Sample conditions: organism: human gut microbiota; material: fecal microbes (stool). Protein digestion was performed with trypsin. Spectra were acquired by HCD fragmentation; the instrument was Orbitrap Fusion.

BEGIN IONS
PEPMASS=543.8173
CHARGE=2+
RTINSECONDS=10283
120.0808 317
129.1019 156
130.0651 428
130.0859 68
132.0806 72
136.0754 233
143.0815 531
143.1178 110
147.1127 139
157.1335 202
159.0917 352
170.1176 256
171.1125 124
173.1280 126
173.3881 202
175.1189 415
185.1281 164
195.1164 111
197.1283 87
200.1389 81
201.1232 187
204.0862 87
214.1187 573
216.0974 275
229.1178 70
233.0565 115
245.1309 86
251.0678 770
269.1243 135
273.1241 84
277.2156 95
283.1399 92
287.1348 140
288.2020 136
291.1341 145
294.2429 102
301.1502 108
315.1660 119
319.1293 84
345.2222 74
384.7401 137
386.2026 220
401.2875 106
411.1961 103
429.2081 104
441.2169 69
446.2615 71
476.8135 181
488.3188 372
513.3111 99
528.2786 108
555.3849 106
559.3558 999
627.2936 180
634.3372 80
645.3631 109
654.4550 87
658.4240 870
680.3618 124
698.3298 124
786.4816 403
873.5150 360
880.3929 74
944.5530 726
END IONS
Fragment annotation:
559.3558 y5
658.4240 y6
944.5530 y9
214.1187 b2
143.0815 b1
175.1189 y1
786.4816 y7
488.3188 y4
873.5150 y8
216.0974 int. SQ
386.2026 int. ASQV
201.1232 int. SI
287.1348 int. ASQ
384.7401 y7-H2O++
288.2020 y2
269.1243 int. ASQ-H2O
173.1280 int. SI-CO
171.1125 int. VA
315.1660 int. SQV
143.1178 int. VA-CO
301.1502 b3
528.2786 b5
401.2875 y3
429.2081 b4
411.1961 b4-H2O
283.1399 b3-H2O
Likeliest peptide: (carb)-VASQVASILR [0.85]
Mods: carbamylation on the N-terminus
Calculated mass: 1085.6193 Da
Intensity explained: 56%
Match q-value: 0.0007
Measured neutral mass: 1085.620 Da
Order not fixed by the main ion series: none